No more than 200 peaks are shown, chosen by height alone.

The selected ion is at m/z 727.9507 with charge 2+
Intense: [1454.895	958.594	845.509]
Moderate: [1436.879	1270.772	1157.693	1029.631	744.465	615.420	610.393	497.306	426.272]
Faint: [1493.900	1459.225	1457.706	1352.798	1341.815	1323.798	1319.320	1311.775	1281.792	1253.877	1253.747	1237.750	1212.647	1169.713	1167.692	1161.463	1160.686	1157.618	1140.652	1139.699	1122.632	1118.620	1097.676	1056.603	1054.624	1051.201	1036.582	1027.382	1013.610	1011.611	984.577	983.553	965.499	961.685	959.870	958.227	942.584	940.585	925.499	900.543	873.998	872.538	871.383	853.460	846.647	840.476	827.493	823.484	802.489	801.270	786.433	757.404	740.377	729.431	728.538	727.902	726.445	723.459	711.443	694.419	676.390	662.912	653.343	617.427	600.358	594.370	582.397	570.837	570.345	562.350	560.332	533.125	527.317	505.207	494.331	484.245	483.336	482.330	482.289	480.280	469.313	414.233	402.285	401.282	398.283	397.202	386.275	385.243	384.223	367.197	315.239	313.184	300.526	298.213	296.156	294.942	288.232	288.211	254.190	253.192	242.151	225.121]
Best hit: LALQALTEK(+86.04)LLR (90%)
Formula: C66H119N17O19; Monoisotopic mass: 1453.8868 Da; Precursor error: +0.0 ppm; Explained intensity: 80%; Bond coverage: 10 of 11; Species: Mus musculus; Neutral mass: 1453.887 Da; Order not shown by the fragments: L11-R12
Fragment ions:
401.282  y3
615.420  y4
744.465  y5
845.509  y6
958.594  y7
1029.631  y8
1157.693  y9
1270.772  y10
1341.815  y11
298.213  b3
426.272  b4
497.306  b5
610.393  b6
711.443  b7
840.476  b8
1054.624  b9
1167.692  b10
827.493  y6-H2O
940.585  y7-H2O
1011.611  y8-H2O
1140.652  y9-NH3
570.345  y9-H2O++
570.837  y9-NH3++
1253.747  y10-NH3
1323.798  y11-H2O
480.280  b5-NH3
694.419  b7-NH3
469.313  a5
582.397  a6
1139.699  a10
1454.895  parent
242.151  internal LQ
384.223  internal ALQA
414.233  internal QALT

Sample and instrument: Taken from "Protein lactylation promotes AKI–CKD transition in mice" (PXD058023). Organism: Mus musculus. Conditions of this sample: material: kidney. Digested with trypsin. Mass spectrometer: timsTOF Pro. These are deconvoluted peaks, so an ion of higher charge, the precursor included, can appear at its 1+ m/z.